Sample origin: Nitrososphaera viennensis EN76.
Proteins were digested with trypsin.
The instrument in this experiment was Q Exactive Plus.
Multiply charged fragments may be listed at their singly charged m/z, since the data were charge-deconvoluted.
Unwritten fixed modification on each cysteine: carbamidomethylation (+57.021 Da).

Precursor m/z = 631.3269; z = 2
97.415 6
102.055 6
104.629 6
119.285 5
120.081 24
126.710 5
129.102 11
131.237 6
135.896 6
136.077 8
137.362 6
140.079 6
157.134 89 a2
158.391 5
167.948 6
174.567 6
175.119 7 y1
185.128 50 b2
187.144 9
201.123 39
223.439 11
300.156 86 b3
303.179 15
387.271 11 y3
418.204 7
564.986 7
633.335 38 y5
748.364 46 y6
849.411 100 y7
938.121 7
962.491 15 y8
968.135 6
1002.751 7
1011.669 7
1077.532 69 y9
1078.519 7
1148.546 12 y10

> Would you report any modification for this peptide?
No, none.

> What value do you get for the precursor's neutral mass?
Mass (neutral) 1260.639 Da, computed as (m/z − 1.00728) × 2.

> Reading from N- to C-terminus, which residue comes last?
Arginine (R)

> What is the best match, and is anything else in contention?
LADITDMDVLR [very strong]

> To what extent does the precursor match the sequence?
The calculated m/z equals 631.3265; accordingly, the error equals +0.7 ppm.

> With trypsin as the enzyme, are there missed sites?
No missed sites.